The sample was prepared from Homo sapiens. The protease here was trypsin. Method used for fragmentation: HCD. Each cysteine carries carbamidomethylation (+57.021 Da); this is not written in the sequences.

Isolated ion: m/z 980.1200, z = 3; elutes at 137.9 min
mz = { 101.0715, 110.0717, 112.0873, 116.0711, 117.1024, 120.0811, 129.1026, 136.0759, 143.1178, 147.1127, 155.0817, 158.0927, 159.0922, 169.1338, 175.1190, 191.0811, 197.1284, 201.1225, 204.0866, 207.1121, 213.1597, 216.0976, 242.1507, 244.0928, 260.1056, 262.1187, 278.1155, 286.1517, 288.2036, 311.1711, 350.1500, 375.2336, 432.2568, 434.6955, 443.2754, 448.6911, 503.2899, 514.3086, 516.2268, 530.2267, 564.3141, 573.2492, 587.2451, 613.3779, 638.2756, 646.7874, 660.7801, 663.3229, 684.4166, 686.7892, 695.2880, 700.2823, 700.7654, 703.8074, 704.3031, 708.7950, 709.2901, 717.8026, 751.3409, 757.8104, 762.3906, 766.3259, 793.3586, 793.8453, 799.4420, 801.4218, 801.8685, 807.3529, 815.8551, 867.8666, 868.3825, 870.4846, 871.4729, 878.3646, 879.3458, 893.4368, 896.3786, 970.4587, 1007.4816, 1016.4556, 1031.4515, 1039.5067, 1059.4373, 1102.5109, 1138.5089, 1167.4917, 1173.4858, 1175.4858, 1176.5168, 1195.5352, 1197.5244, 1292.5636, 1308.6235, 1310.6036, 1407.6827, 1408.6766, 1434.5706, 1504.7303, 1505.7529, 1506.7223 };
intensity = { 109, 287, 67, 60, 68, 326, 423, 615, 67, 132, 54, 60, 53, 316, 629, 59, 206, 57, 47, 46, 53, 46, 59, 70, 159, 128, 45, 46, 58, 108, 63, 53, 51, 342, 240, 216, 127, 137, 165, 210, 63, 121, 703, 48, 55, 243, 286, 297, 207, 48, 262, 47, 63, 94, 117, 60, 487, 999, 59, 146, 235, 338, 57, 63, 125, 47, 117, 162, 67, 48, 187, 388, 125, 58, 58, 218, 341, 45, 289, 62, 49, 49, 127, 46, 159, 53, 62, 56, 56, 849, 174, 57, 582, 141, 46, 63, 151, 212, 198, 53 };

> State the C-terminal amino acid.
It is arginine (R).

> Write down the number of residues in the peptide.
It contains 25 residues.

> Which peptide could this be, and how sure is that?
VCNDRNHYNFNPVIGMNMVCAGSLR, firm

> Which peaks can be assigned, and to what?
717.8026 (b11 2+), 1195.5352 (y11), 587.2451 (b9 2+), 175.1190 (y1), 136.0759 (imm. Y), 1308.6235 (y12), 709.2901 (b11-NH3 2+), 896.3786 (b7), 766.3259 (b12 2+), 120.0811 (imm. F), 169.1338 (int. PV-CO), 663.3229 (y6), 1007.4816 (y9), 110.0717 (imm. H), 660.7801 (b10 2+), 762.3906 (y7), 893.4368 (y8), 448.6911 (b7 2+), 1504.7303 (y14), 530.2267 (b8 2+), 197.1284 (int. PV), 868.3825 (a7), 807.3529 (b13-NH3 2+), 1138.5089 (y10), 260.1056 (b2), 1434.5706 (b11), 757.8104 (b12-NH3 2+), 262.1187 (int. NF), 1059.4373 (b8), 503.2899 (y5), 311.1711 (int. NPV), 112.0873 (imm. R-NH3), 815.8551 (b13 2+), 1408.6766 (y13 isotope), 1173.4858 (b9), 158.0927 (y1-NH3), 708.7950 (b11-H2O 2+), 288.2036 (y2), 879.3458 (b7-NH3), 878.3646 (b7-H2O), 201.1225 (int. SL), 375.2336 (y3), 213.1597 (int. VI), 432.2568 (y4), 1031.4515 (a8), 1407.6827 (y13), 216.0976 (int. AGS), 278.1155 (int. YN)

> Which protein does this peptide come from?
Granzyme A (GZMA, P12544), residues 178 to 202.